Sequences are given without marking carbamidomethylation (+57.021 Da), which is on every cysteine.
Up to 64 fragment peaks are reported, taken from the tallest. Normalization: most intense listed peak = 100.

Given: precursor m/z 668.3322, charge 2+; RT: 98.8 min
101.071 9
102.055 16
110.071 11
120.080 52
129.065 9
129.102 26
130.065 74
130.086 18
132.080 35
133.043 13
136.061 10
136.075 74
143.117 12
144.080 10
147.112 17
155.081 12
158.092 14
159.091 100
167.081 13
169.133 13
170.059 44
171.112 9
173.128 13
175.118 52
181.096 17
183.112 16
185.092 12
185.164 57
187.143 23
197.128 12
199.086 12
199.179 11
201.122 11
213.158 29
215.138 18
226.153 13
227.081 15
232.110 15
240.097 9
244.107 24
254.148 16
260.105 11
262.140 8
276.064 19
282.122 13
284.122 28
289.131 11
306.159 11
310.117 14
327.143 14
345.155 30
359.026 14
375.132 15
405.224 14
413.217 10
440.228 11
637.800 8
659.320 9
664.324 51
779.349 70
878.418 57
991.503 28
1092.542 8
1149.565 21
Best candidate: WGTLVDCVVMR
Confidence in the match: 99%
PTMs: only the fixed ones | Formula: C58H94N16O16S2 | Share of listed intensity explained: 38% | Observed mass: 1334.650 Da | Residues the ladder does not order: C7-V8
Fragment matches:
imm. C(cam): 133.043
y1-NH3: 158.092
imm. W: 159.091
y1: 175.118
b2: 244.107
y2-NH3: 289.131
y2: 306.159
b3-H2O: 327.143
b3: 345.155
int. VDC: 375.132
y3: 405.224
b4-H2O: 440.228
p-H2O 2+: 659.320
y5: 664.324
y6: 779.349
y7: 878.418
y8: 991.503
y9: 1092.542
y10: 1149.565

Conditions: Origin (species): Brugia malayi. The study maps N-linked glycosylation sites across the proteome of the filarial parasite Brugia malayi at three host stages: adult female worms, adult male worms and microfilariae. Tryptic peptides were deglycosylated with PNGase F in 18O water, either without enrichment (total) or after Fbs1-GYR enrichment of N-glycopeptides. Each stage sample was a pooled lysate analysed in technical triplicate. Sample conditions: material: microfilariae; time: microfilariae; treatment: PNGase F deglycosylation in 18O water; extract: total tryptic peptides (no enrichment). Protein cleavage by trypsin. Instrument: Q Exactive (fragmentation by HCD).